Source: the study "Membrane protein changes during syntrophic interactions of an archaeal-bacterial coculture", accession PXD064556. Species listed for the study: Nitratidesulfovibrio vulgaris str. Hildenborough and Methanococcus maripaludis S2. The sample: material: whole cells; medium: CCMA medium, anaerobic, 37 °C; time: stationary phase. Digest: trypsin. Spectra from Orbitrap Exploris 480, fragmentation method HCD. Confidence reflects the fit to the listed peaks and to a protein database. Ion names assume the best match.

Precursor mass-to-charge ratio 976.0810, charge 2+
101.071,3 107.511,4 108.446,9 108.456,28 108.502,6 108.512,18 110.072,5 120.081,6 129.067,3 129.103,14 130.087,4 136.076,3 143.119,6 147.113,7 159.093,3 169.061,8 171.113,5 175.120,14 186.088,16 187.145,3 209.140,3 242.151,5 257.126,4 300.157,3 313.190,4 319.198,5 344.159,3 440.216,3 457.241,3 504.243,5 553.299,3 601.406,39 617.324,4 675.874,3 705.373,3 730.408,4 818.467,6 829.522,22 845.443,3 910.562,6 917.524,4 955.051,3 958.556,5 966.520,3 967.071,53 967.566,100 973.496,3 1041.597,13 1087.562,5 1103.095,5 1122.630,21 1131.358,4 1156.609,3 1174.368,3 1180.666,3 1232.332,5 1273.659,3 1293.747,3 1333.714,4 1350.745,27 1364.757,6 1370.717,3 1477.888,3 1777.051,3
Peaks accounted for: y(1) +R = 175.12 | y(5) = 601.41 | y(7) +LD = 829.52 | y(9) +PD = 1041.60 | b(3) +QSQ = 344.16 | b(4) +L = 457.24 | b(8) = 910.56 | b(10) +PD = 1122.63 | b(12) +LD = 1350.75 | b(12)++ = 675.87 | b(16) = 1777.05 | y(10)-NH3 = 1180.67 | y(11)-NH3 = 1293.75 | y(13)-NH3 = 1477.89 | b(4)-NH3 = 440.22 | b(5)-NH3 = 553.30 | b(12)-NH3 = 1333.71 | a(1) = 101.07 | p-H2O++ = 967.07 | p-NH3++ = 967.57 | int(QL) = 242.15
Putative peptide: QSQLLALRPDLDIISLR [fairly high]
PTMs: none | Formula: C86H151N25O26 | Intensity explained: 58% | Bond coverage: 6 of 16 | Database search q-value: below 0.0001 | From protein: Porphobilinogen deaminase (hemC, Q72AV0) | Position in protein: 132-148 | Protein's organism: Nitratidesulfovibrio vulgaris | Residues whose order the peaks leave open: Q1-Q3, L5-R8, P9-D10, L11-D12, I13-L16